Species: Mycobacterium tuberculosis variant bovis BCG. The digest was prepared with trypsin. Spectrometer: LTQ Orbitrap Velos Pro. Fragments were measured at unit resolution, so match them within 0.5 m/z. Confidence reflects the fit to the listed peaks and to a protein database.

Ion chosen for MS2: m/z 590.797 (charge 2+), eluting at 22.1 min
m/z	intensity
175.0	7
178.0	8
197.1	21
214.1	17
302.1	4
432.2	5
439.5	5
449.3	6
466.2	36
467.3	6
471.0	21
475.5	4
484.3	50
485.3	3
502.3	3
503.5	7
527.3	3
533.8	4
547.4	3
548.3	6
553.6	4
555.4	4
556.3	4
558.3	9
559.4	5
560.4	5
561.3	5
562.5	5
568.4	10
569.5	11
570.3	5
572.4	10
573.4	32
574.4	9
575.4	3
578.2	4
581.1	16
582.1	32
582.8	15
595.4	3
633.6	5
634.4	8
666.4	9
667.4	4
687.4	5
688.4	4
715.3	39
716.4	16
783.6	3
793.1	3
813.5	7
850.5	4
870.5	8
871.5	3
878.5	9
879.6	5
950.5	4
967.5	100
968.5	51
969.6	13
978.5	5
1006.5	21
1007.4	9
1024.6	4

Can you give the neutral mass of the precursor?
The value is 1179.579 Da, the product of (m/z − 1.00728) and 2.

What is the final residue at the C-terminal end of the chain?
The residue is arginine (R).

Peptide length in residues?
10 residues long.

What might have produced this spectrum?
GRPGFAEYQR, 99%

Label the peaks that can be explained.
967.5 (y8); 968.5 (y8 isotope); 484.3 (y8++); 715.3 (b7); 466.2 (y3); 582.1 (precursor-H2O++); 197.1 (b2-NH3); 1006.5 (b9); 214.1 (b2); 716.4 (b7 isotope); 878.5 (b8); 1007.4 (b9 isotope); 558.3 (a6); 666.4 (y5); 870.5 (y7); 175.0 (y1); 813.5 (y6); 467.3 (y3 isotope); 687.4 (a7); 978.5 (a9); 879.6 (b8 isotope); 950.5 (y8-NH3); 578.2 (y4-NH3); 667.4 (y5 isotope); 595.4 (y4); 871.5 (y7 isotope)